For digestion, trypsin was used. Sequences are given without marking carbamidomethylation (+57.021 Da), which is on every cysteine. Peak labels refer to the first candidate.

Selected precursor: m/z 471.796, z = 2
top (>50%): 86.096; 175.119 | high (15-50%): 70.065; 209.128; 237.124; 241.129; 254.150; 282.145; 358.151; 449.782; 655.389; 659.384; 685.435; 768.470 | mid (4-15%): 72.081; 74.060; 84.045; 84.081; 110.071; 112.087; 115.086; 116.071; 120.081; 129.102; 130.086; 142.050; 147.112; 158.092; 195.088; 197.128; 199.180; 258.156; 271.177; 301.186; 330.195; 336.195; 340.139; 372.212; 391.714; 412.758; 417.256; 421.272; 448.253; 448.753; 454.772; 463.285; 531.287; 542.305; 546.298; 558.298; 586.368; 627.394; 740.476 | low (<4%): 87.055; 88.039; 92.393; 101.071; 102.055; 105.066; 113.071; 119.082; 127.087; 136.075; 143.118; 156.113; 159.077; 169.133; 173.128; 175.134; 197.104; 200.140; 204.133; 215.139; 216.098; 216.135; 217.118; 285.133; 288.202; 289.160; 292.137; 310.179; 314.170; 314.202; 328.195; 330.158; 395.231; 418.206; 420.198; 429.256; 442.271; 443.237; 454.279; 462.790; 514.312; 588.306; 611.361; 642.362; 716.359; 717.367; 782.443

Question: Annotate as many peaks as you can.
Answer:
- 175.119: y1
- 288.202: y2
- 586.368: y5
- 685.435: y6
- 421.272: y7++
- 258.156: b2
- 542.305: b5
- 655.389: b6
- 328.195: b6++
- 768.470: b7
- 158.092: y1-NH3
- 271.177: y2-NH3
- 412.758: y7-NH3++
- 241.129: b2-NH3
- 74.060: a1
- 514.312: a5
- 627.394: a6
- 740.476: a7
- 462.790: prec-H2O++
- 463.285: prec-NH3++
- 72.081: immonium V
- 86.096: immonium L/I
- 87.055: immonium N
- 112.087: immonium R-NH3

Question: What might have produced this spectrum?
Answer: {"TRVNALIR": 0.99}

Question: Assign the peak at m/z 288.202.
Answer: m/z 288.202 represents y2, namely the last 2 residues (IR), charge 1+.

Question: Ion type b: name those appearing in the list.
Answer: b2, b5, b6 and b7.